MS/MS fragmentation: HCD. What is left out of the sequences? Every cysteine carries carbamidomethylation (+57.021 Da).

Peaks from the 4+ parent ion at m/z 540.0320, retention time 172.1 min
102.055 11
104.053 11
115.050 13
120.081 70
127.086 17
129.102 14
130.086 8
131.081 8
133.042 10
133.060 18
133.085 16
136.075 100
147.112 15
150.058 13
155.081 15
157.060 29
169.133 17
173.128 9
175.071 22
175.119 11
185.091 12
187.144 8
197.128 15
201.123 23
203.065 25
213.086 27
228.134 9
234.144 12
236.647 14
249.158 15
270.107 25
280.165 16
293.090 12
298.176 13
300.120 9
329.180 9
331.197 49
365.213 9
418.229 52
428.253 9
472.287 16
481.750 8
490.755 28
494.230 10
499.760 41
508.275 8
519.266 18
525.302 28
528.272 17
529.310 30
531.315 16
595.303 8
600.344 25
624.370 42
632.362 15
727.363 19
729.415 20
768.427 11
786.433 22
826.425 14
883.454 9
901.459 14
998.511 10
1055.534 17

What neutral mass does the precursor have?
Subtract 1.00728 from the m/z and multiply the result by 4: 2156.099 Da.

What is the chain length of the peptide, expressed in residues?
Residues: 21.

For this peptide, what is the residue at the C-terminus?
Lysine (K)

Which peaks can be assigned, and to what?
y1 at 147.11, y2 at 234.14, y3 at 331.20, y4 at 418.23, y5 at 531.32, y6 at 632.36, y7 at 729.42, y7^2 at 365.21, y8 at 786.43, y9 at 901.46, y10 at 998.51, y10^2 at 499.76, y11 at 1055.53, y11^2 at 528.27, b2 at 203.07, b3 at 300.12, b7 at 727.36, b8 at 826.43, y1-H2O at 129.10, y1-NH3 at 130.09, y8-H2O at 768.43, y9-H2O at 883.45, y10-H2O^2 at 490.76, y11-H2O^2 at 519.27, b6-H2O at 595.30, a2 at 175.07, internal GP-CO at 127.09, internal GP at 155.08, internal PV-CO at 169.13, internal VT-CO at 173.13, internal SP at 185.09, internal PV at 197.13, internal VT at 201.12, internal DP at 213.09, internal LN at 228.13, internal GPD at 270.11, internal PVT-H2O at 280.17, internal PVT at 298.18, internal TLN at 329.18, internal PVTLN at 525.30, internal PVTLNV at 624.37, immonium Y at 136.08

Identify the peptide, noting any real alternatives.
1. SDPVTLNVLYGPDGPTISPSK (99%)

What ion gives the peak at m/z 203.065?
Peak at m/z 203.065, assigned b2: the first 2 residues (SD), charge 1+.